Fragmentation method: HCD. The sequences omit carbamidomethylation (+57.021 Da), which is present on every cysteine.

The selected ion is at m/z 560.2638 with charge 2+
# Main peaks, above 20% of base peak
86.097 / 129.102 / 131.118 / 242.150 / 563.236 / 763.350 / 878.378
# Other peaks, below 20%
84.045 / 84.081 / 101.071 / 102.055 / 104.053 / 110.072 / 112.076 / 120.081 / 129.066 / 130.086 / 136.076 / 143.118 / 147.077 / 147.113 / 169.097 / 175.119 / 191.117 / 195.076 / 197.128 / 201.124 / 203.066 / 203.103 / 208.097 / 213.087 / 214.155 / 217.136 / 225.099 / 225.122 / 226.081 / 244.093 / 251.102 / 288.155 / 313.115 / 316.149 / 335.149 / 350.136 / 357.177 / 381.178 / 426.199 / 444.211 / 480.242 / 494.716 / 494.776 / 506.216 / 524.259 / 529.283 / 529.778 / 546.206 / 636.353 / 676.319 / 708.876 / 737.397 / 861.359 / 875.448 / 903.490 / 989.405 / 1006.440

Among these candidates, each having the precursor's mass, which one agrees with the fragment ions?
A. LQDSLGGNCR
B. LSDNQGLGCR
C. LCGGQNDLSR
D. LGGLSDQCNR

Candidate A: LQDSLGGNCR.

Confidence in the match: 99%
Labelled peaks: imm(L/I) = 86.097; y8 = 878.378; y5 = 563.236; b2 = 242.150; y7 = 763.350; y6 = 676.319; y1 = 175.119; b2-17 = 225.122; y9-17 = 989.405; y9-18^2+ = 494.716; internal-QD = 244.093; b3 = 357.177; y4 = 506.216; imm(Q) = 101.071; a2 = 214.155; imm(Q-17) = 84.045; b4-18 = 426.199; internal-SL = 201.124; y9 = 1006.440; y8-17 = 861.359; b4 = 444.211; y5-17 = 546.206; internal-DSL = 316.149; y2 = 335.149; internal-DS = 203.066